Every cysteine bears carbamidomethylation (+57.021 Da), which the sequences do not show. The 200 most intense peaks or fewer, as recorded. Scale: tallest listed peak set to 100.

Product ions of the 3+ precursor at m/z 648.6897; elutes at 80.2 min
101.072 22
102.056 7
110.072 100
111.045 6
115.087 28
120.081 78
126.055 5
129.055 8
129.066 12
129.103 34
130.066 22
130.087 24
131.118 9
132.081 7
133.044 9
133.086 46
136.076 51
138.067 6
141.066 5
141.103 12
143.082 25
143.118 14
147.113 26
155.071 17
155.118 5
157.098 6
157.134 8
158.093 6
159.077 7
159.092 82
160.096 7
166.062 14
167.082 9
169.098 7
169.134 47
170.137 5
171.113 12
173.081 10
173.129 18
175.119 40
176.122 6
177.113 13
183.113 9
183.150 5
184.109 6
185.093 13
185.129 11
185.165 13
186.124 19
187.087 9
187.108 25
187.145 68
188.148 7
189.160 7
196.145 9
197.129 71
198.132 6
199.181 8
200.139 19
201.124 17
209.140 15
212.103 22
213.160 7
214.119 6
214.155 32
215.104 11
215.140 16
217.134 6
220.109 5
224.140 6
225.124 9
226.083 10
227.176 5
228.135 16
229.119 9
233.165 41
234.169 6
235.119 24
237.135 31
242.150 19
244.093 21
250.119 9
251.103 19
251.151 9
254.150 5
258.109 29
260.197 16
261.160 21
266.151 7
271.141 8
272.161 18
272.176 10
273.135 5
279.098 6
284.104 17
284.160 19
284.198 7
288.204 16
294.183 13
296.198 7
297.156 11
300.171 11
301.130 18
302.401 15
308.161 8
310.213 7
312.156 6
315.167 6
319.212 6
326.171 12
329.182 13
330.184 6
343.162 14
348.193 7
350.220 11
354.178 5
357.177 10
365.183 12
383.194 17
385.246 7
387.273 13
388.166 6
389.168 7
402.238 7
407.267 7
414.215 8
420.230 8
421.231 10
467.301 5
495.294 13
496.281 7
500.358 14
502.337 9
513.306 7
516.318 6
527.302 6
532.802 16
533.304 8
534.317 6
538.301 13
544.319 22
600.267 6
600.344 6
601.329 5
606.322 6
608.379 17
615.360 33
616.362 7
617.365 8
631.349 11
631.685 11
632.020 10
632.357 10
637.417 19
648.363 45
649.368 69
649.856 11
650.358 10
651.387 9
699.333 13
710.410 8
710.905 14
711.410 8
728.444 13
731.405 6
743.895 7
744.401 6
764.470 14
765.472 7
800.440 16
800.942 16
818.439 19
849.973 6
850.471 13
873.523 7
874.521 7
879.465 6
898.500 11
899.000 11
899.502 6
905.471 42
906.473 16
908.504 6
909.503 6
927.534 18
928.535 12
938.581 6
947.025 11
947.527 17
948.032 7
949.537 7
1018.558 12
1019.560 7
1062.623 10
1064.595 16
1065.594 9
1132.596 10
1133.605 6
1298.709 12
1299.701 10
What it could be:
- QITGLLWNLSSNDK[GG]LK | 0.90
Molecular formula: C86H142N24O27; Monoisotopic mass: 1943.0476 Da; Mass error: -0.2 ppm; Matched intensity: 17%; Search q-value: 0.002; Protein: Isoform 1 of Plakophilin-2 (PKP2, Q99959-2); Location: 457-472; Organism: Homo sapiens
Assigned peaks:
mz,ion
147.113,y1
260.197,y2
502.337,y3
617.365,y4
731.405,y5
818.439,y6
905.471,y7
1018.558,y8
1132.596,y9
908.504,y15++
242.150,b2
513.306,b5
129.103,y1-H2O
130.087,y1-NH3
224.140,b2-H2O
225.124,b2-NH3
326.171,b3-NH3
383.194,b4-NH3
495.294,b5-H2O
496.281,b5-NH3
608.379,b6-H2O
101.072,a1
214.155,a2
159.092,imm W
160.096,imm W iso1
906.473,y7 iso1
1019.560,y8 iso1
1133.605,y9 iso1

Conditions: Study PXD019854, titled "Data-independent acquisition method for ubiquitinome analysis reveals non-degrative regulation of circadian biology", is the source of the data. The analysed material came from Homo sapiens. Conditions of this sample: strain: U2OS; material: cells; treatment: MG132 (proteasome inhibitor); dose: 10 µM; time: 4 h; medium: DMEM with 10% fetal bovine serum; extract: diGly (K-ε-GG) antibody enrichment; fraction: pool P2. Proteolysis: trypsin. Instrument and fragmentation method: Q Exactive, HCD.